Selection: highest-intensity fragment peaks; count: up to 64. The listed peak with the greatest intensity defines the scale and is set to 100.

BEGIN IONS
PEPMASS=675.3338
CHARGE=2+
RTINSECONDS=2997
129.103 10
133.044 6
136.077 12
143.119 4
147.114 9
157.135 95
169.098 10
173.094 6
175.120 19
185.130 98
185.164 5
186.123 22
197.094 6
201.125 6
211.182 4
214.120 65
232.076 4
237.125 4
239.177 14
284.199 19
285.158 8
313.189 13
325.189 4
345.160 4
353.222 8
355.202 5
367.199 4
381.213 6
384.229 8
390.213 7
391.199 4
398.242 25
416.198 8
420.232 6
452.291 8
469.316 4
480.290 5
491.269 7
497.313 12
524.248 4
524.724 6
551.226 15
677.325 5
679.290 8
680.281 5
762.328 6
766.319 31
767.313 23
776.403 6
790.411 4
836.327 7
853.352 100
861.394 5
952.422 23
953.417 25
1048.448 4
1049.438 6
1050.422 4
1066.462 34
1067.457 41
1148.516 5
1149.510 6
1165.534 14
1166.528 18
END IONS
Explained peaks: 175.120 y1 +R, 391.199 y3 +SQ[Deamidated], 551.226 y4 +C[Carbamidomethyl], 679.290 y5 +Q, 766.319 y6 +S, 853.352 y7 +S, 952.422 y8 +V, 1066.462 y9 +N, 1165.534 y10 +V, 185.130 b2 +AI, 284.199 b3 +V, 398.242 b4 +N, 497.313 b5 +V, 836.327 y7-NH3, 1048.448 y9-H2O, 1049.438 y9-NH3, 1148.516 y10-NH3, 381.213 b4-NH3, 157.135 a2, 469.316 a5, 186.123 internal VN-CO, 214.120 internal VN, 313.189 internal VNV, 133.044 immonium C(cam), 953.417 y8 iso1, 1067.457 y9 iso1, 1149.510 y10-NH3 iso1, 1166.528 y10 iso1
Best candidate: AIVNVSSQC[Carbamidomethyl]SQ[Deamidated]R
Confidence: 80%
Other contenders: AIVNVSSQ[Deamidated]C[Carbamidomethyl]SQR [15%]
Species: Homo sapiens | Neutral mass: 1348.653 Da

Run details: Sample from Homo sapiens. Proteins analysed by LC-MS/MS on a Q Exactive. Sample conditions: method: Q Exactive, LC-MS/MS. MS2 fragmentation method: HCD.